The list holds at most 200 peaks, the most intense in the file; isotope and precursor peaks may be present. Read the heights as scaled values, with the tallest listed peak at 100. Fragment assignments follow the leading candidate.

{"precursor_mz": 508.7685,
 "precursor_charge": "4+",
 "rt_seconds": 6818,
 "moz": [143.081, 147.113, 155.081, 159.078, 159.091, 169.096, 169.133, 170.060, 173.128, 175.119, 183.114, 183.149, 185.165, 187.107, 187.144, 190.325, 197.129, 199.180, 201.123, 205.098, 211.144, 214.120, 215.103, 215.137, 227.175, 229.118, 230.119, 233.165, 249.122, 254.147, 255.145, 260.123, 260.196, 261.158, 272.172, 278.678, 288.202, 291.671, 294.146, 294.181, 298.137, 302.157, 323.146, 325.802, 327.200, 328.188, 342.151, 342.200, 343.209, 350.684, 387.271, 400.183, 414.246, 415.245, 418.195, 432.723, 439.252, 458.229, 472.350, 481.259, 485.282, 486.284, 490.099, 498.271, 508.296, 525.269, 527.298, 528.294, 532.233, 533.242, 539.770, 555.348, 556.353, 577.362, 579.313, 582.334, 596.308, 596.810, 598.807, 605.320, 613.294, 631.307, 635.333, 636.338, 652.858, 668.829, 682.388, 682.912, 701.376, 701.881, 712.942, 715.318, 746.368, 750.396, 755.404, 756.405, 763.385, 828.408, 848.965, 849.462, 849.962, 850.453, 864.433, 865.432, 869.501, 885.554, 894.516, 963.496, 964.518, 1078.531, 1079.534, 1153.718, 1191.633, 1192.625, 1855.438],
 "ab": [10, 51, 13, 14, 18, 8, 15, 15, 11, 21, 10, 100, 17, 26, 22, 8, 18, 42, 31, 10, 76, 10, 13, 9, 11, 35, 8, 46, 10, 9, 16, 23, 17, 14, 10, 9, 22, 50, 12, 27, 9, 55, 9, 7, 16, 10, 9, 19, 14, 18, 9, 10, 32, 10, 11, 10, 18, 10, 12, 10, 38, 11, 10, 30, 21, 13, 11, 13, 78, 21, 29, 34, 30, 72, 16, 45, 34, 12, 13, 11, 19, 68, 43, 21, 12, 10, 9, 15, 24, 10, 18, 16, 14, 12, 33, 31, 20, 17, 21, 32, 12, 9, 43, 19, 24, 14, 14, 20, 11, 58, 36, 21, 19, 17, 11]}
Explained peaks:
ion	m/z
y1 +K	147.113
y2 +F	294.181
y4 +GF	498.271
y5 +H	635.333
y6 +Q	763.385
y7 +T	864.433
y7 2+	432.723
y8 +V	963.496
y9 +D	1078.531
y9 2+	539.770
y10 +I	1191.633
y10 2+	596.308
y11 2+ +L	652.858
y12 2+ +P	701.376
b4	418.195
b5 +N	532.233
b6 +V	631.307
y6-NH3	746.368
y17-NH3 2+	964.518
b3-H2O 2+	143.081
b4-H2O	400.183
b6-H2O	613.294
int(QHG)	323.146
int(IDV)	328.188
int(LID)	342.200
int(PLID)	439.252
y10 2+ M+1	596.810
y5 M+1	636.338
y12 2+ M+1	701.881
y7 M+1	865.432
y9 M+1	1079.534
Best match: SSKDNVPLIDVTQHGFFK
Chance of being right: 99%
Runners-up: none
PTMs: none; Formula: C92H142N24O28; Monoisotopic mass: 2031.0425 Da; Matched intensity: 32%; Cleavages seen: 13 of 17; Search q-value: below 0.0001; Protein match: Large ribosomal subunit protein uL15y (RPL27AB, Q9LR33); Protein positions: 90-107; Taxon: Arabidopsis thaliana; Neutral mass: 2031.045 Da; Residues whose order the peaks leave open: S1-D4, G15-F16
Probably co-isolated: TGTIPDKDILVLIK (3+), giving b2 159.078, b3 260.123, y2 260.196, y4 472.350, b8 828.408, y10 1153.718

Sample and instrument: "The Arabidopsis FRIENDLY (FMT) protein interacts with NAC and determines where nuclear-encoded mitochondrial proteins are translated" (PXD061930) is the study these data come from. Sample species: Arabidopsis thaliana. Experimental condition: material: seedlings; time: 8 days growth, 6 h biotin labelling; medium: liquid medium; extract: streptavidin-purified biotinylated proteins, on-bead trypsin digest. Enzyme: trypsin. Measured on Q Exactive Plus.